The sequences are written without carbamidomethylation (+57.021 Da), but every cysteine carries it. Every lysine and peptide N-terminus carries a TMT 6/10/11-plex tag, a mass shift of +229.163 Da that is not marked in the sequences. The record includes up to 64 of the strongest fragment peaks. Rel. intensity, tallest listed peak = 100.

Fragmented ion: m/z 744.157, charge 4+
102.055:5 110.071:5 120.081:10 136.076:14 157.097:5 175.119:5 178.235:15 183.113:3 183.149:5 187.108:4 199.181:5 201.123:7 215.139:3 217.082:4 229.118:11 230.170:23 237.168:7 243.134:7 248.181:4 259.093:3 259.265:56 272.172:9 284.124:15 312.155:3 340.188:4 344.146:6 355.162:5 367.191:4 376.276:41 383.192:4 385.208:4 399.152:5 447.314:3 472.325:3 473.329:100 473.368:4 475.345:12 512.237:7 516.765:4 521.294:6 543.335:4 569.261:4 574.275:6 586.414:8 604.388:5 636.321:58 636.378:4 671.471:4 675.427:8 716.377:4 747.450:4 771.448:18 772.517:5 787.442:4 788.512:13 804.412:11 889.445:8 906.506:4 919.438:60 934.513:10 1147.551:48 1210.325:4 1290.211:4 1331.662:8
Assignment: GYADPADIDLAIIEETGEVSVIPK (fairly high)
PTMs: only the fixed ones | Monoisotopic mass: 2972.6000 Da | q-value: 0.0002 | Protein: UPF0702 transmembrane protein YkjA (ykjA, P49853) | Residues: 124-147 | Observed mass: 2972.599 Da
Peak assignments: y2 473.33, b7 919.44, b4 636.32, b9 1147.55, y1 376.28, tag ion 230.17, int ADP 284.12, imm. Y 136.08, b6 804.41, int DI 229.12, b11 1331.66, y3 586.41, int PADID 512.24, y2++ 237.17, int IE 243.13, int DI-CO 201.12, int DID 344.15, b3 521.29, y5 772.52, int ADPA 355.16, int DPAD 399.15, imm. E 102.06, int VS 187.11, int EE 259.09, int IE-CO 215.14

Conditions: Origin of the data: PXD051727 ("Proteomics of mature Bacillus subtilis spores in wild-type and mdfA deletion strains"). Species: Bacillus subtilis PY79. Peptides were produced with trypsin as the protease. Measured on Orbitrap Fusion.